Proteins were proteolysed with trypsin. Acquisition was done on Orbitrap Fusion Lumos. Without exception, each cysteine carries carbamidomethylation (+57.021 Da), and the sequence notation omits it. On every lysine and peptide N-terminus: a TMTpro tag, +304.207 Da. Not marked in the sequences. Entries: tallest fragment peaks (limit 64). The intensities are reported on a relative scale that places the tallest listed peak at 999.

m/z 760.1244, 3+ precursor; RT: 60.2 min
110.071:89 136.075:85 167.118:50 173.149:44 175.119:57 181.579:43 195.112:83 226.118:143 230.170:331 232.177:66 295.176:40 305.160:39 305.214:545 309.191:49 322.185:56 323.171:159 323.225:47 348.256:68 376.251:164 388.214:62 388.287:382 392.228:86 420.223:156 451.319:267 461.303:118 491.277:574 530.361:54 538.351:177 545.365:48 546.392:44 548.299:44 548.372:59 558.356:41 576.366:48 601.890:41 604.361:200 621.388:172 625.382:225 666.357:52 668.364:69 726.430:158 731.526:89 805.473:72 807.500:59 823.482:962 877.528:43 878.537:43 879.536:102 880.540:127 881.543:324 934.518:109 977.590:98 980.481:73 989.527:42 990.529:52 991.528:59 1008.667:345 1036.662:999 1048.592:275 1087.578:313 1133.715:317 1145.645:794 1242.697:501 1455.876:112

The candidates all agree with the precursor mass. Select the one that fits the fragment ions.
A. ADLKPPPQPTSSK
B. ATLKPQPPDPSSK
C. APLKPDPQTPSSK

Selected: A, ADLKPPPQPTSSK.

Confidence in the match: almost certain
Fragment matches: 167.118 PP-CO internal, 195.112 PP internal, 226.118 PQ internal, 305.214 whole tag, 323.171 PPQ internal, 348.256 a1, 376.251 b1, 420.223 PPPQ internal, 451.319 y1, 491.277 b2, 530.361 KP internal, 538.351 y2, 546.392 LK internal, 558.356 b5-H2O++, 576.366 a3, 604.361 b3, 625.382 y3, 726.430 y4, 805.473 y5-H2O, 823.482 y5, 934.518 y6-NH3, 1008.667 a4, 1036.662 b4, 1048.592 y7, 1133.715 b5, 1145.645 y8, 1242.697 y9, 1455.876 b8